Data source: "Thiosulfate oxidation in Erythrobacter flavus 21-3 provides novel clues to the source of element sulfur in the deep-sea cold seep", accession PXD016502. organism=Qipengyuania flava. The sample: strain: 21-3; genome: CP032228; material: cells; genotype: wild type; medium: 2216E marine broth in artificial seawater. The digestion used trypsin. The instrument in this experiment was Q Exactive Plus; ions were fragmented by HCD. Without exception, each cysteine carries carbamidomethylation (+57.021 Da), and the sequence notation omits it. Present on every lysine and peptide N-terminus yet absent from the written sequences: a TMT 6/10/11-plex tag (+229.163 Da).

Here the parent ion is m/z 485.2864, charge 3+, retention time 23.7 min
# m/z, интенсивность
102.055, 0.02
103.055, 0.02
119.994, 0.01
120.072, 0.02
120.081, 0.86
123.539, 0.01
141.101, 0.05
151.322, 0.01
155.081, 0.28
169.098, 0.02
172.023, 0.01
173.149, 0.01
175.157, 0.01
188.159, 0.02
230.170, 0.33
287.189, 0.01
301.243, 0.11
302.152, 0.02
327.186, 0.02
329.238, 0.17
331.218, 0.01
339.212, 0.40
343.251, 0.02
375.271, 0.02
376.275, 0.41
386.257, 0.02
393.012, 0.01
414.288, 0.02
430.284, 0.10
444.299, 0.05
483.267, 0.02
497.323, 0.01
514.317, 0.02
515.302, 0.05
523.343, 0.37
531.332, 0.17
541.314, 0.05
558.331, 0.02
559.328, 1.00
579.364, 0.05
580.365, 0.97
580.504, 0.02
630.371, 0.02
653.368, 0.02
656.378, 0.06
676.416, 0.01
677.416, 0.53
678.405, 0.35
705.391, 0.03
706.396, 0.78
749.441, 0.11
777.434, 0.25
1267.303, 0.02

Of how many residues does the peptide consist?
The peptide has 9 residues.

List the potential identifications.
  VTEFAPGFK (99%)

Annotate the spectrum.
102.055 is immonium E | 120.081 is immonium F | 141.101 is AP-CO internal | 155.081 is PG internal | 169.098 is AP internal | 230.170 is tag ion | 301.243 is a1 | 329.238 is b1 | 339.212 is y4++ | 376.275 is y1 | 430.284 is b2 | 523.343 is y2 | 531.332 is a3 | 541.314 is b3-H2O | 559.328 is b3 | 580.365 is y3 | 677.416 is y4 | 678.405 is a4 | 706.396 is b4 | 749.441 is a5 | 777.434 is b5